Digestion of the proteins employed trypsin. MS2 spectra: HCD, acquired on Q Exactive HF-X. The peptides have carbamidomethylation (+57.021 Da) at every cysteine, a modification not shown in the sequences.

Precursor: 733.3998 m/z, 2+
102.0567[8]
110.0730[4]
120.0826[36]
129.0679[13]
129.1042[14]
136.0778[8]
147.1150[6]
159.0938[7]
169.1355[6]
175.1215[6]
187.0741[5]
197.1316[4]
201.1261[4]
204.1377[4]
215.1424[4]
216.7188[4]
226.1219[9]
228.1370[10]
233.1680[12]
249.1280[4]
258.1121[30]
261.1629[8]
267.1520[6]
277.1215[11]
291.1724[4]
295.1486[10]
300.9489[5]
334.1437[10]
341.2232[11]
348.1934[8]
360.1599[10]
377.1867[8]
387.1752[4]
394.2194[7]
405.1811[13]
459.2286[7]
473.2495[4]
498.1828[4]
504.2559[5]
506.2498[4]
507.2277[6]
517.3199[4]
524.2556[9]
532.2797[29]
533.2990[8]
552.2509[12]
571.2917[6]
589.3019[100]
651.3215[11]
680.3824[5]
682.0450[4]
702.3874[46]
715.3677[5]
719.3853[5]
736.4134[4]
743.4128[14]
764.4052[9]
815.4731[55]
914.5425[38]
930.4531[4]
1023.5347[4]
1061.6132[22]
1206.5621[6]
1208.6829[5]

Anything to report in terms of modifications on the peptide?
Nope.

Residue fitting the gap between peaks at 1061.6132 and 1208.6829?
A residue mass of 147.0684, that of phenylalanine (F), matches the observed gap of 147.0697.

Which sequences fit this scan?
AGEFFVLIGPSGSGK (confidence 99%)

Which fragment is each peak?
589.3019 is y7 | 815.4731 is y9 | 702.3874 is y8 | 914.5425 is y10 | 120.0826 is immonium F | 258.1121 is b3 | 532.2797 is y6 | 1061.6132 is y11 | 129.1042 is y1-18 | 405.1811 is b4 | 129.0679 is b2 | 552.2509 is b5 | 651.3215 is b6 | 277.1215 is internal EF | 334.1437 is internal GEF | 295.1486 is internal FF | 764.4052 is b7 | 524.2556 is a5 | 102.0567 is immonium E | 377.1867 is a4 | 348.1934 is y4 | 394.2194 is internal FFV | 571.2917 is y7-18 | 267.1520 is internal FF-28 | 147.1150 is y1 | 187.0741 is internal GE | 1208.6829 is y12 | 204.1377 is y2 | 736.4134 is a7 | 291.1724 is y3 | 387.1752 is b4-18 | 249.1280 is internal EF-28

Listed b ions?
b2, b3, b4, b5, b6 and b7.

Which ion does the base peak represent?
The peak at m/z 589.3019 is y7: the last 7 residues (GPSGSGK), charge 1+.

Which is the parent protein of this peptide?
ABC-type quaternary amine transporter (RAK27_00115, A0AAW9JN92, Carnobacterium maltaromaticum), residues 27 to 41.